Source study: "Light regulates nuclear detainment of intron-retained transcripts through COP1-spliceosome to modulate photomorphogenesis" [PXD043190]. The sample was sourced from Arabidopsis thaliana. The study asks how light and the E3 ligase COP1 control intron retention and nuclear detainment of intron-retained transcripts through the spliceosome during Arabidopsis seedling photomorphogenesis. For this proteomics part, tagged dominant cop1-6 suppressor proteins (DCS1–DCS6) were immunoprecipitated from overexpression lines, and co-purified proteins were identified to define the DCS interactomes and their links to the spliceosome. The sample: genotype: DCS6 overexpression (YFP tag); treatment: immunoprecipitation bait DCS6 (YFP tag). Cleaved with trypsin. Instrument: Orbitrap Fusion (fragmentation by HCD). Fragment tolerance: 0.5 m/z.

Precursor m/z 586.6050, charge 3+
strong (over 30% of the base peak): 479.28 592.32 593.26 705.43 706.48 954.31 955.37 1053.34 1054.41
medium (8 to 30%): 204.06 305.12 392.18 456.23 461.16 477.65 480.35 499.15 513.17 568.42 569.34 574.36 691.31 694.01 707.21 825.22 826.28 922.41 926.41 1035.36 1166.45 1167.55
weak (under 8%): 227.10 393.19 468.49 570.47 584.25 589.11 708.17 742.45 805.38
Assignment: MDDHPGGDEVLLSSTGK
Chance of being right: 0.99
Molecular formula: C72H116N20O29S
Calculated mass: 1756.7938 Da
Error: -0.3 ppm
Explained intensity: 81%
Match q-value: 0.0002
Protein match: Cytochrome b5 isoform E (CYTB5-E, Q42342)
Protein positions: 37-53
Order taken from the database: M1-H4, P5-D8, G16-K17
Annotated peaks: y2+ (204.06) | y3+ (305.12) | y4+ (392.18) | y5+ (479.28) | y6+ (592.32) | y7+ (705.43) | b4+ (499.15) | b8+ (825.22) | b9+ (954.31) | b9++ (477.65) | b10+ (1053.34) | b11+ (1166.45) | y5-H2O+ (461.16) | y6-H2O+ (574.36) | b9-H2O++ (468.49) | b10-H2O+ (1035.36) | y4+ isotope (393.19) | y5+ isotope (480.35) | y6+ isotope (593.26) | y7+ isotope (706.48) | b8+ isotope (826.28) | b9+ isotope (955.37) | b10+ isotope (1054.41) | b11+ isotope (1167.55)